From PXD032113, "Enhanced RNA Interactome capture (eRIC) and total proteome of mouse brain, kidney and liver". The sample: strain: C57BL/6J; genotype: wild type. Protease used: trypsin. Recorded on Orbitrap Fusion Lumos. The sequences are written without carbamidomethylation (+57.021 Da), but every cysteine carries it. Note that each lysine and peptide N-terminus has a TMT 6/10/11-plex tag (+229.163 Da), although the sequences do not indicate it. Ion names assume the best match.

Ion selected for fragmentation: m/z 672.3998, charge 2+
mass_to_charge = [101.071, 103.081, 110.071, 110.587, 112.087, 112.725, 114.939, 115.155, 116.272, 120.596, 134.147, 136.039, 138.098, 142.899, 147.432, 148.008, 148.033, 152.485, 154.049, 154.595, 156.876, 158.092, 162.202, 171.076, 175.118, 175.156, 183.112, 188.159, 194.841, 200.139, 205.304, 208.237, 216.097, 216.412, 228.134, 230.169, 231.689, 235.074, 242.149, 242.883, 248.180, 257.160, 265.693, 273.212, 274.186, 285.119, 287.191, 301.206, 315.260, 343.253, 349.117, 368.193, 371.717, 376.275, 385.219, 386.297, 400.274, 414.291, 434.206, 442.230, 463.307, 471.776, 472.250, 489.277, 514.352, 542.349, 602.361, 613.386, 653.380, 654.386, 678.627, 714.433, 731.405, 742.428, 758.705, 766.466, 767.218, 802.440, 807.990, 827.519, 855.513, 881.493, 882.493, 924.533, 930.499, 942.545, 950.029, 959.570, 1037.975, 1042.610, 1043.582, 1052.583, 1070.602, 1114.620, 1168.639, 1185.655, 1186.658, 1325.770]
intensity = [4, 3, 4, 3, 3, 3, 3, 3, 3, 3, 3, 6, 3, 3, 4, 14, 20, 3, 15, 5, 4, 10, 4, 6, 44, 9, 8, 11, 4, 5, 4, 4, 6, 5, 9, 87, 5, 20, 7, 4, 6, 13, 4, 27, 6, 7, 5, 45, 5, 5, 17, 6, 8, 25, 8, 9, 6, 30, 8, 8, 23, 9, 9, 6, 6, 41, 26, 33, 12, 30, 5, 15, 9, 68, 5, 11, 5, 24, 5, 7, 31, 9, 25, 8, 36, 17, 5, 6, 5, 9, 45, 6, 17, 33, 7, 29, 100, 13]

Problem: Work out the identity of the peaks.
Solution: y1 +R at 175.118 | y2 +V at 274.186 | y4 +SQ at 489.277 | y5 +L at 602.361 | y6 +E at 731.405 | y7 +A at 802.440 | y8 +Q at 930.499 | y9 +L at 1043.582 | b1 +A at 301.206 | b2 +L at 414.291 | b3 +Q at 542.349 | b4 +A at 613.386 | b5 +E at 742.428 | b6 +L at 855.513 | b7 +S at 942.545 | b8 +Q at 1070.602 | y1-NH3 at 158.092 | y2-NH3 at 257.160 | y3-NH3 at 385.219 | y4-NH3 at 472.250 | b7-H2O at 924.533 | b8-H2O at 1052.583 | a1 at 273.212 | a2 at 386.297 | a3 at 514.352 | a5 at 714.433 | a6 at 827.519 | a8 at 1042.610 | internal QV-CO at 200.139 | internal SQ at 216.097 | internal QV at 228.134 | internal LQ at 242.149 | internal LQAE at 442.230 | Imm-Q at 101.071 | Imm-R-NH3 at 112.087 | cleaved tag at 230.169

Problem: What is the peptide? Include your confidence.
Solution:
- ALQAELSQVR | fairly high

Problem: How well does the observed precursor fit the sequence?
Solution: That is an error of +5.9 ppm, since the calculated m/z is 672.3959.